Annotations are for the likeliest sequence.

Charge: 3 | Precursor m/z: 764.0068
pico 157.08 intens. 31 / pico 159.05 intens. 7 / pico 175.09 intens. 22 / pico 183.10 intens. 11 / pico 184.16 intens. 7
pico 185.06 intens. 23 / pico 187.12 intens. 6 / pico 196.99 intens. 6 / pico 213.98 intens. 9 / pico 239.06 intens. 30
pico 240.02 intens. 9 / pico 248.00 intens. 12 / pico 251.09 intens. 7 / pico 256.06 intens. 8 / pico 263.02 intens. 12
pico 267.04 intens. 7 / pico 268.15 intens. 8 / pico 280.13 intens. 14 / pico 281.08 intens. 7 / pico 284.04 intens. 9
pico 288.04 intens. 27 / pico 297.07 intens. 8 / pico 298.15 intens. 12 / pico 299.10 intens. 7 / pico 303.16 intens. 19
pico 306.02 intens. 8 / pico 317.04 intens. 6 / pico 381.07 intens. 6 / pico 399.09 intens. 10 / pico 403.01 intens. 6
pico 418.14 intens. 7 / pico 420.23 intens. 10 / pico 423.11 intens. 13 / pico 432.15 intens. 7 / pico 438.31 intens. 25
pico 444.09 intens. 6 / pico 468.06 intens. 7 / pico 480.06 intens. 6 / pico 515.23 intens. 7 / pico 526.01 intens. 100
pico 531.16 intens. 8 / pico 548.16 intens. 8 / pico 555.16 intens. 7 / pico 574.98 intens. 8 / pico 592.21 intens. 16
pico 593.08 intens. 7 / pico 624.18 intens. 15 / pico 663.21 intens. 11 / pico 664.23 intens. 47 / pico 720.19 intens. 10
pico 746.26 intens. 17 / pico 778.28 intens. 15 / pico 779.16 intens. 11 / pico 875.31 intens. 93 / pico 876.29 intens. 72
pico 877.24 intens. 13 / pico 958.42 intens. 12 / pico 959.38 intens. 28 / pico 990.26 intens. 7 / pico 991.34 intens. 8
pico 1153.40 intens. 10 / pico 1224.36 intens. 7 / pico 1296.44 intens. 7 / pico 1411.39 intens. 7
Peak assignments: y1 +R (175.09), y2 +K (303.16), y3 +E (432.15), y4 +C(cam) (592.21), y5 +W (778.28), y6 +P (875.31), y6++ (438.31), y7 +D (990.26), y8 +Y (1153.40), y9 +A (1224.36), b2 +SP (185.06), b3 +I (298.15), b4 +T (399.09), b3-H2O (280.13), b4-H2O (381.07), b6-H2O (555.16), a2 or y1-H2O (157.08), W immonium (159.05), y4 iso1 (593.08)
Candidate sequences: {"SPITSSC(cam)FDAAYDPWC(cam)EKR": "99%"}
Modifications: carbamidomethylation on C7 and carbamidomethylation on C16; Elemental formula: C99H144N26O33S2; Theoretical neutral mass: 2288.9831 Da; Precursor error: +6.8 ppm; Share of listed intensity explained: 34%; Cleavages seen: 12 of 18; Observed mass: 2288.999 Da; Peptide ends: one end was not made by the enzyme; Residues the ladder does not order: S1-P2, S5-A10

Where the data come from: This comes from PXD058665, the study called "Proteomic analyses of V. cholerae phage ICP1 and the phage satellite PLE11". Species in the dataset: Vibrio cholerae O1 biovar El Tor str. N16961 and Vibrio phage ICP1_2006_E. Sample conditions: strain: ICP1_2006_Dha_E deltaCRISPR deltacas2-3; material: purified ICP1 virions; genotype: PLE-negative host; treatment: infection with ICP1_2006_Dha_E deltaCRISPR deltacas2-3 at MOI 2.5. Digestion protease: trypsin. The spectra come from Orbitrap Fusion Lumos, and fragmentation was by HCD. Expect fragment mass errors of up to 0.5 m/z.